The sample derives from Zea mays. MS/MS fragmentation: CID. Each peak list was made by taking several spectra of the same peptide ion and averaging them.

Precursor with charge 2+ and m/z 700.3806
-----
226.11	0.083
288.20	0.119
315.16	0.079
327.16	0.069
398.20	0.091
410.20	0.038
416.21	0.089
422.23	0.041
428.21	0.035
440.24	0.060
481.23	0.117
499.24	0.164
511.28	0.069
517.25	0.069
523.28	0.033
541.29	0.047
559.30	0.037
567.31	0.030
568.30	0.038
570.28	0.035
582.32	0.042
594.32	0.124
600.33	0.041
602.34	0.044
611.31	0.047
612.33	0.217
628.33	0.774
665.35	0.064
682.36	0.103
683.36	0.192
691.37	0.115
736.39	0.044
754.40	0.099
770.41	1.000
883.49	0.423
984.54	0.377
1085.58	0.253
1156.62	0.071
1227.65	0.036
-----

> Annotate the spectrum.
y2 +LR (288.20), y6 (628.33), y8 +AA (770.41), y9 +L (883.49), y10 +T (984.54), y11 +T (1085.58), y12 +A (1156.62), y13 +A (1227.65), b4 (315.16), b5 +T (416.21), b6 +T (517.25), y6-NH3 (611.31), b3-H2O (226.11), b5-H2O (398.20), b6-H2O (499.24), b7-H2O (612.33), b8-H2O (683.36), b9-H2O (754.40), precursor-H2O^2 (691.37)

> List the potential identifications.
ATAATTLAAPAGDLR
Match confidence: 0.99

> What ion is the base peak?
m/z 770.41: y8, the last 8 residues (AAPAGDLR), charge 1+.

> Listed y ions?
y2, y6, y8, y9, y10, y11, y12 and y13.